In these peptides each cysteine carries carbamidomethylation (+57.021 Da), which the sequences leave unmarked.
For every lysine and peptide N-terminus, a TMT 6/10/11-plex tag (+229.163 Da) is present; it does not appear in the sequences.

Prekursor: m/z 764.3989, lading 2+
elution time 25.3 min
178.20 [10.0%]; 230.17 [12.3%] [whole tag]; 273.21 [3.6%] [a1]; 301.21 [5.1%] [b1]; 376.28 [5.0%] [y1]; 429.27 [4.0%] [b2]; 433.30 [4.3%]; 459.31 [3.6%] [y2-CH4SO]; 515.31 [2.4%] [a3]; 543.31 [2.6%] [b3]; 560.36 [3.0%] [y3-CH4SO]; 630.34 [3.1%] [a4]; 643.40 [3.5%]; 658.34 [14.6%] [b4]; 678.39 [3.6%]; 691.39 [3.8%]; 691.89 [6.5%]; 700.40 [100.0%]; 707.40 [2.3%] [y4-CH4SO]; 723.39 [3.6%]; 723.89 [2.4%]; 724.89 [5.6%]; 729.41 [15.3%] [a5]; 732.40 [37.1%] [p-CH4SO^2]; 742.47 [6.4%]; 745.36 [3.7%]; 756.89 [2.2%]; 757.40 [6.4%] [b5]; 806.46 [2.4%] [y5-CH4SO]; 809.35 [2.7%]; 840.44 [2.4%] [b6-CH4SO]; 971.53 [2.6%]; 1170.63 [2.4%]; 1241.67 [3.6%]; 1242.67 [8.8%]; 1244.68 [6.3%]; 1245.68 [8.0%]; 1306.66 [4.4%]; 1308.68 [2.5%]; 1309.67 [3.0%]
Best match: AQNDVM[Oxidation]TM[Oxidation]K - 0.90
Modified residues: oxidation on M6 and oxidation on M8; Intensity explained: 38%; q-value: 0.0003; Source protein: B-cell receptor-associated protein 29 (Bcap29, Q61334); Taxon: Mus musculus

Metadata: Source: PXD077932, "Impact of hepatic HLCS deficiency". Organism: Mus musculus. Experimental condition: run type: fraction series; material: liver; genotype: Hlcs floxed; time: 24 h fasted; tmt mix: eGFP-injected control and iCre-injected Hlcs liver knockout; fraction: 17. Digested with trypsin. MS/MS on Orbitrap Fusion Lumos, fragmentation by HCD.